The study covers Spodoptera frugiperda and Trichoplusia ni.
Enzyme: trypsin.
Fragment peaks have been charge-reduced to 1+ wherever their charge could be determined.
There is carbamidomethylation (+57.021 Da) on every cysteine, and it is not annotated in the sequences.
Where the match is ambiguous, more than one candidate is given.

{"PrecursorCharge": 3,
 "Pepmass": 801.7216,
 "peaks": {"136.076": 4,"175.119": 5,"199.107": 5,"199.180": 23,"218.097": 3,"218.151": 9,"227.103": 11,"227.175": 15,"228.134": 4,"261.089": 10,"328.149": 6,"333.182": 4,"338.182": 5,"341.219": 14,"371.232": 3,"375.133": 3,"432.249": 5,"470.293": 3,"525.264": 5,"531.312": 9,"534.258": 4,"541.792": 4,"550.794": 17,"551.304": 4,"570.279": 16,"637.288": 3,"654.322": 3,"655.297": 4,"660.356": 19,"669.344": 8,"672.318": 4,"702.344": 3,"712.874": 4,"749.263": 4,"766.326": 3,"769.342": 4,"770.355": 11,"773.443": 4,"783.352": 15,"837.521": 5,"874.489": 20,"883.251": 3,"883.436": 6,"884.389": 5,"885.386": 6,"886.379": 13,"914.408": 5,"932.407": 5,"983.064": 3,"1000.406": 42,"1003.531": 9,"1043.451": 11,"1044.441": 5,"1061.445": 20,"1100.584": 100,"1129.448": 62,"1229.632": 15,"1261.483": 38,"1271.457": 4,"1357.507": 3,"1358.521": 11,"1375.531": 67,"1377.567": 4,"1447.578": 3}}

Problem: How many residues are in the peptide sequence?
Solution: A total of 21 residues.

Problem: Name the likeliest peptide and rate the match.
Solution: QLAEETEMEIEPETIEVVDAK
Confidence in the match: 99%
Could also be: n/a

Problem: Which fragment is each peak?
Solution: 1100.584 is y10+, 1061.445 is b9+, 874.489 is y8+, 660.356 is y6+, 550.794 is y10++, 570.279 is PETIE internal, 1229.632 is y11+, 783.352 is b7-H2O+, 1043.451 is b9-H2O+, 218.151 is y2+, 1003.531 is y9+, 531.312 is y5+, 669.344 is PETIEV internal, 328.149 is PET internal, 932.407 is b8+, 432.249 is y4+, 914.408 is b8-H2O+, 541.792 is y10-H2O++, 672.318 is b6+, 655.297 is b6-NH3+, 773.443 is y7+, 333.182 is y3+, 654.322 is b6-H2O+

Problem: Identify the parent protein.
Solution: Probable ribosome biogenesis protein RLP24 (LOC113503438, A0A7E5WKA3, Trichoplusia ni), residues 145 to 165.